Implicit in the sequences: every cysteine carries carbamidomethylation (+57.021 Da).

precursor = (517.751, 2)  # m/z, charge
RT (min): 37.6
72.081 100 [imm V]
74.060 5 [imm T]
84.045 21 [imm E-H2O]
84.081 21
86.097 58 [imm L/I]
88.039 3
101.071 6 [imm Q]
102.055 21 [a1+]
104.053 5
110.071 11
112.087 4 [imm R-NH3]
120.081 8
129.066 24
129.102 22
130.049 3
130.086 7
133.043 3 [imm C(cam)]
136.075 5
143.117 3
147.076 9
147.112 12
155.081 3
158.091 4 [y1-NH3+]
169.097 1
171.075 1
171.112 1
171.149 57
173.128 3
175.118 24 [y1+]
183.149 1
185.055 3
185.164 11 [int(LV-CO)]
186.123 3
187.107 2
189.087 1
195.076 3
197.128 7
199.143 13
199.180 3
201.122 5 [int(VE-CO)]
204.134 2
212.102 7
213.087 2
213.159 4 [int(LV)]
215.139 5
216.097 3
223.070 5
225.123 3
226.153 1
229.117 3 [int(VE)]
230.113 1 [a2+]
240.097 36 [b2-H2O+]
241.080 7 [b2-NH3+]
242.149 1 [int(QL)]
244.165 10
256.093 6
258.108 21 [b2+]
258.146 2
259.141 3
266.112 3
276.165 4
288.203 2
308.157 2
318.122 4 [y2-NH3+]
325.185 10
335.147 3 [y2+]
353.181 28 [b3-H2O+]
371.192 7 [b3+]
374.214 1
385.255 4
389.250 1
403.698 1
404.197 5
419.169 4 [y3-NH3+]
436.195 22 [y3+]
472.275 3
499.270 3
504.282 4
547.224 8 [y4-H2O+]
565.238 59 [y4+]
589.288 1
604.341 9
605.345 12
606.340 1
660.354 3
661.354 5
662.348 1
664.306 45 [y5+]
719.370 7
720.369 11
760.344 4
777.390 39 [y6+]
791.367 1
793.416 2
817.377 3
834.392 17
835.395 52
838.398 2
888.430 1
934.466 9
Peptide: EQLVETCR
Conf.: 0.99
Mods: only the fixed ones | Formula: C41H71N13O16S | Share of listed intensity explained: 54% | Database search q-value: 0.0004 | Observed mass: 1033.487 Da | Order not shown by the fragments: E1-Q2
Probably co-isolated: VVDDTNITR, charge 2, m/z 516.77; its peaks: 199.143 is b2+, 276.165 is y2+, 389.250 is y3+, 604.341 is y5+, 719.370 is y6+, 834.392 is y7+

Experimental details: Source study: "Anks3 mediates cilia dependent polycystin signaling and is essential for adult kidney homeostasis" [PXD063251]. Source organism: Mus musculus. The digesting enzyme was trypsin. The mass spectrometer used for acquisition was Q Exactive Plus.